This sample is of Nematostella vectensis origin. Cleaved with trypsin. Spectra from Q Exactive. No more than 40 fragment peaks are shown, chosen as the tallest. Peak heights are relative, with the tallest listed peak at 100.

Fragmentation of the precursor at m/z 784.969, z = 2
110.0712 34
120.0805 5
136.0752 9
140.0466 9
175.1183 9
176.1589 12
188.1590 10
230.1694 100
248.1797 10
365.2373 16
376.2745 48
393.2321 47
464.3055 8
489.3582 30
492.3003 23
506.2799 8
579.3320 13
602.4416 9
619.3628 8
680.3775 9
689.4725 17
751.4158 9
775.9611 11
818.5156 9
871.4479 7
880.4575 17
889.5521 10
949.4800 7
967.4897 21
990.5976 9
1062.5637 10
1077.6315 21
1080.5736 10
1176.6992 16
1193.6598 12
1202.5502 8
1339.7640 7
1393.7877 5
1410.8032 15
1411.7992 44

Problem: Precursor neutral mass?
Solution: It comes to 1567.923 Da, via (m/z − 1.00728) × 2.

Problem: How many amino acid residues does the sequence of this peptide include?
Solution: Residues: 10.

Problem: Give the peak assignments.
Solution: whole tag = 230.1694, y1 = 376.2745, b1 = 393.2321, y2 = 489.3582, b2 = 492.3003, y8 = 1077.6315, b7 = 967.4897, b6 = 880.4575, y4 = 689.4725, a1 = 365.2373, y9 = 1176.6992, b3 = 579.3320, b9 = 1193.6598, prec-H2O²⁺ = 775.9611, b8 = 1080.5736, b8-H2O = 1062.5637, y6 = 889.5521, y3 = 602.4416, y7 = 990.5976, b5 = 751.4158, y5 = 818.5156, imm. Y = 136.0752, b4 = 680.3775, a2 = 464.3055, b7-H2O = 949.4800

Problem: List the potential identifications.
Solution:
* (+229.16)-YVSTAESILK(+229.16) (confident)

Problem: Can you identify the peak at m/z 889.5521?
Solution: Ion: y6. m/z: 889.5521. Corresponds to the last 6 residues (AESILK), charge 1+.

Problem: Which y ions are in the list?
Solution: y1, y2, y3, y4, y5, y6, y7, y8 and y9.

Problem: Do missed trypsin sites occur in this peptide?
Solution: It has none.

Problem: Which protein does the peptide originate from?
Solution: RING-type domain-containing protein (NEMVEDRAFT_v1g204159, A7RYU7), residues 192 to 201.